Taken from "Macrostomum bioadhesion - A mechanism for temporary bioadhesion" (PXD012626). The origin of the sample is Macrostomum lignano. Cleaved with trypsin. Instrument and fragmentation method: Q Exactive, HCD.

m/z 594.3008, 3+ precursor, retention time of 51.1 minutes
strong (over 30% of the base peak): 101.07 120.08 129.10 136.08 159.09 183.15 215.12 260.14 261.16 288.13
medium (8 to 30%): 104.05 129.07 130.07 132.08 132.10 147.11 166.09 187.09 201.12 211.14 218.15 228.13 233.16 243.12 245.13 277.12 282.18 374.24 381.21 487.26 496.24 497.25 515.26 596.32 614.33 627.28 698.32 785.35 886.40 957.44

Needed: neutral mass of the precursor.
1779.881 Da, from (m/z − 1.00728) × 3.

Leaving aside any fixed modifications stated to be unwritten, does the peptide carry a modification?
Modifications to report: none.

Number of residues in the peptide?
Peptide length = 17 residues.

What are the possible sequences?
* TWAGVVPIATSAMDYAK - almost certain

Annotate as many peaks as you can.
101.07 = internal-AG-CO, 104.05 = immonium M, 129.07 = internal-AG, 129.10 = y1-H2O, 136.08 = immonium Y, 147.11 = y1, 159.09 = immonium W, 183.15 = internal-PI-CO, 201.12 = y2-NH3, 211.14 = internal-PI, 218.15 = y2, 228.13 = internal-AGV, 260.14 = a2, 282.18 = internal-PIA, 288.13 = b2, 381.21 = y3, 487.26 = a5, 496.24 = y4, 497.25 = b5-H2O, 515.26 = b5, 596.32 = b6-H2O, 614.33 = b6, 627.28 = y5, 698.32 = y6, 785.35 = y7, 886.40 = y8, 957.44 = y9

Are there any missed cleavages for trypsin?
Zero missed sites.

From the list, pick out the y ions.
y1, y2, y3, y4, y5, y6, y7, y8 and y9.